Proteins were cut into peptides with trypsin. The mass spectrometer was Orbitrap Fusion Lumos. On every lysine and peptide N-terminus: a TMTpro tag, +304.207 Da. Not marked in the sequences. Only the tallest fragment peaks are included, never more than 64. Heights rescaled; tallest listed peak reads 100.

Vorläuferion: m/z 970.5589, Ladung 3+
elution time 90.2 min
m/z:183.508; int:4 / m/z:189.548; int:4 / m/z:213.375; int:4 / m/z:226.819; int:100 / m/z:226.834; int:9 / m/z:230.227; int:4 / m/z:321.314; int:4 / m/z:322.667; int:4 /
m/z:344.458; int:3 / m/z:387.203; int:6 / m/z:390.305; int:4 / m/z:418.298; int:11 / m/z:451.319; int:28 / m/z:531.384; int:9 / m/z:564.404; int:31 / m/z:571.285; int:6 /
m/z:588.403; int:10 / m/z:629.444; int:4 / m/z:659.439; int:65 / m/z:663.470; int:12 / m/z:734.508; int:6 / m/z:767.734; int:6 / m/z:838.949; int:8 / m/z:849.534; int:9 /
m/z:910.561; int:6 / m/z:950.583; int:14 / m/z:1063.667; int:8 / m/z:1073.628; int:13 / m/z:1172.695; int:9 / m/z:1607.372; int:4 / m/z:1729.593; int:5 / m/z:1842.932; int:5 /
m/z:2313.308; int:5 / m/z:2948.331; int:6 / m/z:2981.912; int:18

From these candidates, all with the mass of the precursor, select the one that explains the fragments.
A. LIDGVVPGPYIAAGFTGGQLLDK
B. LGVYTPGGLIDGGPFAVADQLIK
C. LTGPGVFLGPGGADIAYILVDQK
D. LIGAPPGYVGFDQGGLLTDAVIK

Which one? D, LIGAPPGYVGFDQGGLLTDAVIK.

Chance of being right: 99%
Marked peaks: 390.305 = a(1), 418.298 = b(1), 451.319 = y(1), 531.384 = b(2), 564.404 = y(2), 571.285 = int PPGYVG, 588.403 = b(3), 659.439 = b(4), 663.470 = y(3), 734.508 = y(4), 849.534 = y(5), 910.561 = b(7), 950.583 = y(6), 1063.667 = y(7), 1073.628 = b(8), 1172.695 = b(9)